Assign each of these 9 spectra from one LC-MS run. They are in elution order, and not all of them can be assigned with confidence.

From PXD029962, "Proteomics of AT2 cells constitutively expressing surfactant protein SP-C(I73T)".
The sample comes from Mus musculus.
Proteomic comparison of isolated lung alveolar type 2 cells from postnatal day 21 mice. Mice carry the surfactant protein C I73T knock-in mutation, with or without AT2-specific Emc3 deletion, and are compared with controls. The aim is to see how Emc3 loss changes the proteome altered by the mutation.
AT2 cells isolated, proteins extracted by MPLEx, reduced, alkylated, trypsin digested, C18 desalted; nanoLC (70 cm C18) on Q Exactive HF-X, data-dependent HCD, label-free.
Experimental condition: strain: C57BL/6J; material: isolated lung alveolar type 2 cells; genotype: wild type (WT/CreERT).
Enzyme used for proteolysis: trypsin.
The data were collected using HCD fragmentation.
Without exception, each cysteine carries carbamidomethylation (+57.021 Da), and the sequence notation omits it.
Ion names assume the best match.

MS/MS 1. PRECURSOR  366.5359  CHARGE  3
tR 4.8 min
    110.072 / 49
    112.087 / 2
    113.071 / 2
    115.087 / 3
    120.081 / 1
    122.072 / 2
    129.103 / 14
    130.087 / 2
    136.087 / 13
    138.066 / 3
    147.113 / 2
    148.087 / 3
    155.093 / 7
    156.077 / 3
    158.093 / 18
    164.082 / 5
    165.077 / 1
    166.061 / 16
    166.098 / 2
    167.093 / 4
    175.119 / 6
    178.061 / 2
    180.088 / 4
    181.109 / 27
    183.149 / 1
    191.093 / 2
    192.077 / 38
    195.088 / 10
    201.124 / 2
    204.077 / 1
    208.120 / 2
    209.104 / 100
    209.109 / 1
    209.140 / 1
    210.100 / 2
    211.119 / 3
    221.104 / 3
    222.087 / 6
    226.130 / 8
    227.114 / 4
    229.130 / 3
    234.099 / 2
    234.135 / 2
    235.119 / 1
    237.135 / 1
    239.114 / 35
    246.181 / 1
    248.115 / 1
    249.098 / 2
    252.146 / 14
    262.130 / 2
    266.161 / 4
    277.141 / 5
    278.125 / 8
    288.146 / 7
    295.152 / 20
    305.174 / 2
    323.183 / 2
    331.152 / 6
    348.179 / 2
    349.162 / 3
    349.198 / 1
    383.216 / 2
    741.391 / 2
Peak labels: 147.113 -> y1, 246.181 -> y2, 741.391 -> y6, 129.103 -> y1-H2O, 130.087 -> y1-NH3, 110.072 -> Imm-H
Possible identities:
1. KVETEQHVK (confidence 45%)
2. another sequence or form (confidence 55%)

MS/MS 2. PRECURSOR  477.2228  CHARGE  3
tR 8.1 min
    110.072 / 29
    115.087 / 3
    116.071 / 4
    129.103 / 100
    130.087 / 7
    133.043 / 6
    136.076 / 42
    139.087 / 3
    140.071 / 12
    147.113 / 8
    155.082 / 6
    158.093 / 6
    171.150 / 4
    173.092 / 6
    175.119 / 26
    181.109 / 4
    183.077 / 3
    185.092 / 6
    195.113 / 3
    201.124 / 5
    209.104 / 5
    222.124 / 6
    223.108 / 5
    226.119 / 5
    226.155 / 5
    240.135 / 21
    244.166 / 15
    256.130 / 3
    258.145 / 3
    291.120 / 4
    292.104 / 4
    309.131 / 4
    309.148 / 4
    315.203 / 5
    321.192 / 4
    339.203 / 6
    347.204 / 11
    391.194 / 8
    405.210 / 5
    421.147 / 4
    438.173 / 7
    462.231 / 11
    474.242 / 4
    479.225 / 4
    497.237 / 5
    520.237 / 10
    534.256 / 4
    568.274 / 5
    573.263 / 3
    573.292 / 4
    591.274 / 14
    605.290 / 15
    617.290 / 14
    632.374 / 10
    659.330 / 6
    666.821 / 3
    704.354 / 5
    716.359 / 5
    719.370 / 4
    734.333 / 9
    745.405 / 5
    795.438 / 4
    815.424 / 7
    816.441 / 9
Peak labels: 175.119 -> y1, 347.204 -> y3, 462.231 -> y4, 591.274 -> y5, 719.370 -> y6, 309.131 -> b3, 438.173 -> b4, 158.093 -> y1-NH3, 223.108 -> y4-NH3++, 573.263 -> y5-H2O, 291.120 -> b3-H2O, 292.104 -> b3-NH3, 421.147 -> b4-NH3, 110.072 -> Imm-H, 133.043 -> Imm-C(cam)
Possible identities:
1. GNHELCKEDTAR (confidence 99%)

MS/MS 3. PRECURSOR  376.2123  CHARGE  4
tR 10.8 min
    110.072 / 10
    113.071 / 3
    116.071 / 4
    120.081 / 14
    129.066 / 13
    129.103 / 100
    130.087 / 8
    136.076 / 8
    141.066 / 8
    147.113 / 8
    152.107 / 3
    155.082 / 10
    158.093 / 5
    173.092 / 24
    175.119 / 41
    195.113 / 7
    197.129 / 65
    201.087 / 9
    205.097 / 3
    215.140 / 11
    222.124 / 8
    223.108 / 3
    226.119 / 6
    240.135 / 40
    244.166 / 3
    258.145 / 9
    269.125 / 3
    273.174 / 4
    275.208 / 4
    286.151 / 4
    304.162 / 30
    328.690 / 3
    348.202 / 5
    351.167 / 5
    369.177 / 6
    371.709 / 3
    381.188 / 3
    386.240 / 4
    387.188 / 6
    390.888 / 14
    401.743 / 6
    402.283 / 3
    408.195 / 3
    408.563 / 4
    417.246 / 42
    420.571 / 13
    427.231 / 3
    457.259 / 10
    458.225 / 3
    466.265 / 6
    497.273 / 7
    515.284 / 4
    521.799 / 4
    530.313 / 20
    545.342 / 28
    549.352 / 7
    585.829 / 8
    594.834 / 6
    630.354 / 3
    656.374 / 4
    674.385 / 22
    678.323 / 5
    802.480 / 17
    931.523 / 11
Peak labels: 147.113 -> y1, 545.342 -> y4, 273.174 -> y4++, 674.385 -> y5, 802.480 -> y6, 401.743 -> y6++, 129.103 -> y1-H2O, 130.087 -> y1-NH3, 258.145 -> y2-H2O, 656.374 -> y5-H2O, 328.690 -> y5-H2O++, 371.709 -> parent-H2O++++
Possible identities:
1. EEVTQLKERLEK (confidence 90%)

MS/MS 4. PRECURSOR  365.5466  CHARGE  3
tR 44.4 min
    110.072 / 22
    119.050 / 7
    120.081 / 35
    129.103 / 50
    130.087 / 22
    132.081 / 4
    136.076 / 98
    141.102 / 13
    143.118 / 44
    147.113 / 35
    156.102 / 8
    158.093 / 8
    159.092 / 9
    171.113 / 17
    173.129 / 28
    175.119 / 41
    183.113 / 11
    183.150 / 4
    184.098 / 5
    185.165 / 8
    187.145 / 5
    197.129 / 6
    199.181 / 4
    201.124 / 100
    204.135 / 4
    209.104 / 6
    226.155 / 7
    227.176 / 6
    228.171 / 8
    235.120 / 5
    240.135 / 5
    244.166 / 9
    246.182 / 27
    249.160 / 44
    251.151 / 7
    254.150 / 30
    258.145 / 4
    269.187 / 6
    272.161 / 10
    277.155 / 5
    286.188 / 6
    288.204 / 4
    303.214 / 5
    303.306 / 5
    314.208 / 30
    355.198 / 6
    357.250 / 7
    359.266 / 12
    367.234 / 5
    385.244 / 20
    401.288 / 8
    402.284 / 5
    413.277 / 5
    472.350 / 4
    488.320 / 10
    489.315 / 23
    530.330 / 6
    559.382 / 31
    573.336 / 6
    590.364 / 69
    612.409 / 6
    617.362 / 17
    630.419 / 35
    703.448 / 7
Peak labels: 175.119 -> y1, 303.214 -> y2, 402.284 -> y3, 489.315 -> y4, 590.364 -> y5, 703.448 -> y6, 158.093 -> y1-NH3, 286.188 -> y2-NH3, 573.336 -> y5-NH3, 201.124 -> a2, 136.076 -> Imm-Y
Possible identities:
1. DLYITSVKR (confidence 99%)

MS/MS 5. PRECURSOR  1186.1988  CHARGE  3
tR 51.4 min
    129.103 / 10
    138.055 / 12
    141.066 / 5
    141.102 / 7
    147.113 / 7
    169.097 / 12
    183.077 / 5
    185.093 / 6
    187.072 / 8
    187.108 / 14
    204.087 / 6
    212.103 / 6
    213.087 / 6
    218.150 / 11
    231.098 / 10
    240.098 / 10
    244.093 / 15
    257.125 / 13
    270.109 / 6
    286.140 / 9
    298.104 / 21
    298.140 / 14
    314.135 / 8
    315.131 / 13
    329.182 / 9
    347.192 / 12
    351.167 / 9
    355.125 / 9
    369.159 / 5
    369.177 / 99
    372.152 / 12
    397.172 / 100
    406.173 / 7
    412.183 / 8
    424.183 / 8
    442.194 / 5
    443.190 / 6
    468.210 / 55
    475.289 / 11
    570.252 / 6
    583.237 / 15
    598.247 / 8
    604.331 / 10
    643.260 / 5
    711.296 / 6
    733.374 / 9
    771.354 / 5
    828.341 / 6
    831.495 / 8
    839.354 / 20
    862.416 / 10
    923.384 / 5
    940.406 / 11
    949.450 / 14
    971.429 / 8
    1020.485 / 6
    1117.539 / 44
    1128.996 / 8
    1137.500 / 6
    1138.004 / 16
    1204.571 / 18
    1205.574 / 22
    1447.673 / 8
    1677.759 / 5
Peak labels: 147.113 -> y1, 218.150 -> y2, 347.192 -> y3, 475.289 -> y4, 604.331 -> y5, 733.374 -> y6, 862.416 -> y7, 949.450 -> y8, 1020.485 -> y9, 1117.539 -> y10, 1204.571 -> y11, 1137.500 -> y21++, 183.077 -> b2, 298.104 -> b3, 397.172 -> b4, 468.210 -> b5, 583.237 -> b6, 711.296 -> b7, 839.354 -> b8, 940.406 -> b9, 129.103 -> y1-H2O, 329.182 -> y3-H2O, 1128.996 -> y21-NH3++, 923.384 -> b9-NH3, 270.109 -> a3, 369.177 -> a4, 141.102 -> int(PA-CO), 169.097 -> int(PA), 185.093 -> int(SP), 187.072 -> int(AD), 213.087 -> int(TE-H2O), 231.098 -> int(TE), 244.093 -> int(DQ), 257.125 -> int(QQ), 286.140 -> int(ADV), 298.140 -> int(PAE), 315.131 -> int(ADQ), 372.152 -> int(DQQ), 412.183 -> int(PAEN), 443.190 -> int(ADQQ), 598.247 -> int(PAENGE), 643.260 -> int(PASEEE), 1205.574 -> y11 M+1
Possible identities:
1. (pyro)-QADVADQQTTELPAENGETENQSPASEEEKEAK (confidence 99%)

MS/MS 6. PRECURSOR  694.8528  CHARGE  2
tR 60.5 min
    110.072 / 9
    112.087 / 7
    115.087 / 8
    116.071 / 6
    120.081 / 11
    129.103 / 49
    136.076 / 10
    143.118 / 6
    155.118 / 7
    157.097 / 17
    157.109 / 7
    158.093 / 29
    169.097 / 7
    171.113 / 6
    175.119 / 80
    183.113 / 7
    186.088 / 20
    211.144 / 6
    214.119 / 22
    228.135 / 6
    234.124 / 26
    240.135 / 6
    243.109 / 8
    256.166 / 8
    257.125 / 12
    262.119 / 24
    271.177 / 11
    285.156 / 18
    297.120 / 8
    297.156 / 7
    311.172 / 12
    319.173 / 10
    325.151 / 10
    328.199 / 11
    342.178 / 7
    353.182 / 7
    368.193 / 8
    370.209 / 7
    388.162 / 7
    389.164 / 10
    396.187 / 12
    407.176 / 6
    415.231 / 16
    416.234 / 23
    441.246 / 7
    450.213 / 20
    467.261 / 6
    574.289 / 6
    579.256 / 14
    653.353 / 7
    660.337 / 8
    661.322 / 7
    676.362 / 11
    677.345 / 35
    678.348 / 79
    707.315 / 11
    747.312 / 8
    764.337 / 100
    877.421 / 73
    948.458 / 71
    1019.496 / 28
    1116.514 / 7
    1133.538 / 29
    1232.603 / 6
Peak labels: 175.119 -> y1, 319.173 -> y3, 450.213 -> y4, 579.256 -> y5, 707.315 -> y6, 764.337 -> y7, 877.421 -> y8, 948.458 -> y9, 1019.496 -> y10, 1133.538 -> y11, 1232.603 -> y12, 157.097 -> b2, 256.166 -> b3, 370.209 -> b4, 441.246 -> b5, 157.109 -> y1-H2O, 158.093 -> y1-NH3, 747.312 -> y7-NH3, 1116.514 -> y11-NH3, 353.182 -> b4-NH3, 129.103 -> a2, 143.118 -> int(LG-CO), 171.113 -> int(LG), 186.088 -> int(NA), 214.119 -> int(VN), 257.125 -> int(NAA), 285.156 -> int(VNA), 112.087 -> Imm-R-NH3
Possible identities:
1. GVVNAALGQEMGSR (confidence 99%)

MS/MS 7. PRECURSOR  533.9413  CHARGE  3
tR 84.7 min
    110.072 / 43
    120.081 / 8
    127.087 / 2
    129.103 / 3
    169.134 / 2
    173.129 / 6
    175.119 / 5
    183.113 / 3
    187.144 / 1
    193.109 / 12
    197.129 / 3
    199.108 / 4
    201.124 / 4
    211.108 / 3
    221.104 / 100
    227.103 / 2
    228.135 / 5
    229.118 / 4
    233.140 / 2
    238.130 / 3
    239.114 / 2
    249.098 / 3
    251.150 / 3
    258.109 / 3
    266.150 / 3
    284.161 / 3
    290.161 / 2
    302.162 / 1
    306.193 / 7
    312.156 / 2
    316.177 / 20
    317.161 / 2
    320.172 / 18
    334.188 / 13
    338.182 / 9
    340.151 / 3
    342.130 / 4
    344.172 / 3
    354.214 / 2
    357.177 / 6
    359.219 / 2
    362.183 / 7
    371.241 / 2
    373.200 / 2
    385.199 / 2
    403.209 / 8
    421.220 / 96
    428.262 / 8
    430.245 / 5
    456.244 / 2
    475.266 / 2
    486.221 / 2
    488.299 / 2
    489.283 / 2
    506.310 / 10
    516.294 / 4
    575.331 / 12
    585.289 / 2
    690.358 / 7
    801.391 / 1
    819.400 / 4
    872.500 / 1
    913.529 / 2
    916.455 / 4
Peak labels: 175.119 -> y1, 371.241 -> y3, 428.262 -> y4, 575.331 -> y5, 690.358 -> y6, 819.400 -> y7, 916.455 -> y8, 228.135 -> b2, 357.177 -> b3, 456.244 -> b4, 585.289 -> b5, 354.214 -> y3-NH3, 801.391 -> y7-H2O, 211.108 -> b2-NH3, 340.151 -> b3-NH3, 120.081 -> Imm-F
Possible identities:
1. VQEVEVPEDFGPVR (confidence 90%)

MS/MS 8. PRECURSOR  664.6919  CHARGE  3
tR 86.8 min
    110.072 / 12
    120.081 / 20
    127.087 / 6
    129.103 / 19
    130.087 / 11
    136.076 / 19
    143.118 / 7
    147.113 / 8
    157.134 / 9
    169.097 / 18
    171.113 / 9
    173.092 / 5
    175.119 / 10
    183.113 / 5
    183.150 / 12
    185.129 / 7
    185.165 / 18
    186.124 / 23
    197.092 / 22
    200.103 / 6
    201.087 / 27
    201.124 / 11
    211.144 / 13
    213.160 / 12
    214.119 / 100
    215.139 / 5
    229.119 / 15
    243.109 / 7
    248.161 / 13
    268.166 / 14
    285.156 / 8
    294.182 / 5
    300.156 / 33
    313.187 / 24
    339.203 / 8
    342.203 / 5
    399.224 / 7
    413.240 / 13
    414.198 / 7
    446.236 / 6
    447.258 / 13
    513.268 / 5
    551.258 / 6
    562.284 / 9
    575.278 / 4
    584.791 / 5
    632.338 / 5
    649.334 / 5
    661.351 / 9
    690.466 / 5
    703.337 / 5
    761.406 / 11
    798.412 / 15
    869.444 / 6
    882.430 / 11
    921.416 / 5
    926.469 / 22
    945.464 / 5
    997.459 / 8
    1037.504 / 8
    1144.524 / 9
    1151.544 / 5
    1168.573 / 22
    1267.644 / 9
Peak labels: 147.113 -> y1, 248.161 -> y2, 447.258 -> y4, 562.284 -> y5, 661.351 -> y6, 798.412 -> y7, 869.444 -> y8, 926.469 -> y9, 1168.573 -> y11, 584.791 -> y11++, 1267.644 -> y12, 214.119 -> b2, 313.187 -> b3, 513.268 -> b5, 129.103 -> y1-H2O, 130.087 -> y1-NH3, 1037.504 -> y10-NH3, 1151.544 -> y11-NH3, 197.092 -> b2-NH3, 186.124 -> a2, 143.118 -> int(VA-CO), 171.113 -> int(VA), 173.092 -> int(AE-CO), 185.165 -> int(VL-CO), 200.103 -> int(AQ), 201.087 -> int(AE), 201.124 -> int(EV-CO), 213.160 -> int(VL), 229.119 -> int(EV), 243.109 -> int(NQ), 285.156 -> int(NVA), 300.156 -> int(VAE), 342.203 -> int(EVL), 399.224 -> int(VAEV), 413.240 -> int(AEVL), 414.198 -> int(NVAE), 110.072 -> Imm-H
Possible identities:
1. VNVAEVLVNQGAHVDAQTK (confidence 99%)
Probably co-isolated: ALFDSYTNLER/2 at m/z 664.83, with 175.119 -> y1, 185.129 -> b2, 632.338 -> y5, 882.430 -> y7, 997.459 -> y8, 1144.524 -> y9

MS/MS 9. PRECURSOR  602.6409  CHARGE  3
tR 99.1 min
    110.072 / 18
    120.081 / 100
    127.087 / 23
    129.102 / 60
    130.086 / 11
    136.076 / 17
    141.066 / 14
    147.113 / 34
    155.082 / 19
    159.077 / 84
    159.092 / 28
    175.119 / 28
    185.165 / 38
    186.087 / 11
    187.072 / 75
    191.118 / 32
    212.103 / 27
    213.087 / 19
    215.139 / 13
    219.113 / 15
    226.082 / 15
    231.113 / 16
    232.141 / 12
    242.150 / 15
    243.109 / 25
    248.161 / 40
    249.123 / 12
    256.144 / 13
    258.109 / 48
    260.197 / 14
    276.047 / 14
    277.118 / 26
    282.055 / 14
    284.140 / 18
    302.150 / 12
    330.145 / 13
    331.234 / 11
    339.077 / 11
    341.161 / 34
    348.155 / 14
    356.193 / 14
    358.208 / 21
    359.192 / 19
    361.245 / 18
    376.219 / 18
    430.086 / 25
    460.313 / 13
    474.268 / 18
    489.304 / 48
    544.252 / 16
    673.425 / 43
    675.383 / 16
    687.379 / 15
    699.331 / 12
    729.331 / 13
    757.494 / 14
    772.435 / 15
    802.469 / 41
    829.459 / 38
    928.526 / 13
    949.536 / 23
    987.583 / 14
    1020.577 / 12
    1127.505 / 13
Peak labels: 147.113 -> y1, 248.161 -> y2, 376.219 -> y3, 489.304 -> y4, 675.383 -> y5, 772.435 -> y6, 829.459 -> y7, 928.526 -> y8, 129.102 -> y1-H2O, 130.086 -> y1-NH3, 358.208 -> y3-H2O, 359.192 -> y3-NH3, 330.145 -> b3-NH3, 544.252 -> b5-H2O, 729.331 -> b7-H2O, 341.161 -> int(GPW), 120.081 -> Imm-F, 159.092 -> Imm-W
Possible identities:
1. QFASQANMVGPWIQTK (confidence 99%)